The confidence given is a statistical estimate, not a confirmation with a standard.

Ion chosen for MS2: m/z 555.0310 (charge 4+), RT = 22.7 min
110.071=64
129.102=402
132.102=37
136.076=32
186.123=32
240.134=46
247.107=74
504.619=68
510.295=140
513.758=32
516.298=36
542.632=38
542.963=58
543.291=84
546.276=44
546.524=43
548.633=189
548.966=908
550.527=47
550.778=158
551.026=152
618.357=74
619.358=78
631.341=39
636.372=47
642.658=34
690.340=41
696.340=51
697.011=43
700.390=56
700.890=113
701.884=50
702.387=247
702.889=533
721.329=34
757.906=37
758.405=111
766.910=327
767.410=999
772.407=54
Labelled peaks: 132.102 -> y1 +L, 631.341 -> y6, 642.658 -> y18^3, 697.011 -> y19^3 +Y, 721.329 -> b13-NH3^2, 550.527 -> precursor-H2O^4, 550.778 -> precursor-NH3^4, 110.071 -> H immonium, 136.076 -> Y immonium, 551.026 -> precursor-NH3^4 iso1
Rank 1: QYDSTHGKFHGTVKAENGKL
Conf.: about even, 60%
Observed mass: 2216.095 Da

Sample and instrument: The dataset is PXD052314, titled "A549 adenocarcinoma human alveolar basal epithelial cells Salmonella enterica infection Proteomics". The study's record names Escherichia coli and Homo sapiens. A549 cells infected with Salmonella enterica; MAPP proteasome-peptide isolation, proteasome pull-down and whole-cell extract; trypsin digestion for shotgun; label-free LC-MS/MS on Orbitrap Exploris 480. Sample details: strain: A549; material: cells. Proteolytic digestion was not part of the sample preparation. Fragment spectra were generated by HCD and measured on Orbitrap Exploris 480.